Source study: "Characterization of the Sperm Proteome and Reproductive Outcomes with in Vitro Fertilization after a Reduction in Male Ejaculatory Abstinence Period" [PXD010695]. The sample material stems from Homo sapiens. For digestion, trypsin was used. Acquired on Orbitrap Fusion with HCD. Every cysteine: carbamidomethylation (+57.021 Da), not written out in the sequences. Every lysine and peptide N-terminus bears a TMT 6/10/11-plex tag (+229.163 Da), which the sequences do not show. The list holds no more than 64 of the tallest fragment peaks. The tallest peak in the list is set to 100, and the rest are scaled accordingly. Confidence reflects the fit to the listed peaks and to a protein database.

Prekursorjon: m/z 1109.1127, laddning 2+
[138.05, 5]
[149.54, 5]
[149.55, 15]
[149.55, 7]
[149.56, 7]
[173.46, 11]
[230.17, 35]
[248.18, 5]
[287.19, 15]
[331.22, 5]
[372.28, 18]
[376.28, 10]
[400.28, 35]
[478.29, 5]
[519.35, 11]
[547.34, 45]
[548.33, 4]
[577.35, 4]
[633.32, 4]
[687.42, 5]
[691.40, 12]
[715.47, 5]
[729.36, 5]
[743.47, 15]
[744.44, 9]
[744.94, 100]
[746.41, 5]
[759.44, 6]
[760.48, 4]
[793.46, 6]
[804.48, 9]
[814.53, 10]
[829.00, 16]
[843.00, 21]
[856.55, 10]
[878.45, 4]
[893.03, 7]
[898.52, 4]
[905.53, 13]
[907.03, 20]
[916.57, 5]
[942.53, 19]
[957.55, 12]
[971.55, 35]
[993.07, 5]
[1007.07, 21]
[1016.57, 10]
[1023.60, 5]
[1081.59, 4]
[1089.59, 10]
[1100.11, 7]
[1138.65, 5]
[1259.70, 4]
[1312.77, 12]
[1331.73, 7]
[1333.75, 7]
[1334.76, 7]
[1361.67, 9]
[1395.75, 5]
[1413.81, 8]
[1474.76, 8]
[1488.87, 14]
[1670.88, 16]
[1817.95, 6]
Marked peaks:
* 729.36 = y_6
* 1361.67 = y_9 +CKD
* 1474.76 = y_10 +L
* 1670.88 = y_12 +PV
* 1817.95 = y_13 +F
* 287.19 = b_1 +G
* 400.28 = b_2 +I
* 547.34 = b_3 +F
* 743.47 = b_5 +PV
* 856.55 = b_6 +L
* 1016.57 = b_7 +C
* 687.42 = b_8^2 +K
* 1488.87 = b_9 +D
* 744.94 = b_9^2
* 793.46 = b_10^2 +P
* 843.00 = b_11^2 +V
* 907.03 = b_12^2 +Q
* 971.55 = b_13^2 +E
* 1007.07 = b_14^2 +A
* 898.52 = b_12-17^2
* 372.28 = a_2
* 519.35 = a_3
* 715.47 = a_5
* 1100.11 = p-18^2
* 633.32 = internal CKD
* 746.41 = internal LCKD
* 942.53 = internal PVLCKD
* 230.17 = intact tag
Sequence: GIFPVLCKDPVQEAW (firm, 99%)
Molecular formula: C98[13C]8H163N21[15N]2O26S | Calculated mass: 2216.2069 Da | Precursor mass error: +1.8 ppm | Matched intensity: 65% | Backbone bonds with an ion: 13 of 14 | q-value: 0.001 | From protein: Pyruvate kinase PKM (PKM, P14618) | Measured neutral mass: 2216.211 Da | Peptide ends: one end was not made by the enzyme | Order not fixed by the main ion series: P4-V5